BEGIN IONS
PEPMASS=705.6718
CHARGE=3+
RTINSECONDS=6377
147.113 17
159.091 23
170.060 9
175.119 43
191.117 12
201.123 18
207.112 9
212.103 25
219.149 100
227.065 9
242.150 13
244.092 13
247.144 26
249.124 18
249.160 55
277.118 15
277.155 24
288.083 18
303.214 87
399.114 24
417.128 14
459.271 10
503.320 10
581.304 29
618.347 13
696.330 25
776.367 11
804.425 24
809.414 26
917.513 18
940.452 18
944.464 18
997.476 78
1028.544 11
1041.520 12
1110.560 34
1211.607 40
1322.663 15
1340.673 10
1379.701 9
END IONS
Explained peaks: y1 +R = 175.119, y2 +K = 303.214, y4 +YD = 581.304, y5 +D = 696.330, y6 +L = 809.414, y7 +M = 940.452, y8 +G = 997.476, y9 +L = 1110.560, y10 +T = 1211.607, b2 +VF = 247.144, a2 = 219.149, internal LQ = 242.150, internal FE-CO = 249.124, internal FE = 277.118, internal DGD = 288.083, internal EDGD = 417.128
Call: VFEDGDLQTLGMLDYDKR, probability 0.99
Mods: none | Formula: C92H143N23O32S | Monoisotopic mass: 2113.9990 Da | Bonds covered: 10 of 17 | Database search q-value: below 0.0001 | Neutral mass: 2113.994 Da | Order not fixed by the main ion series: V1-F2, E3-Q8, Y15-D16

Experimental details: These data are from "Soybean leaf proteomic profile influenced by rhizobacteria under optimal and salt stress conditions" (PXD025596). The material is from Glycine max. Protease: trypsin. Spectrometer: Q Exactive HF.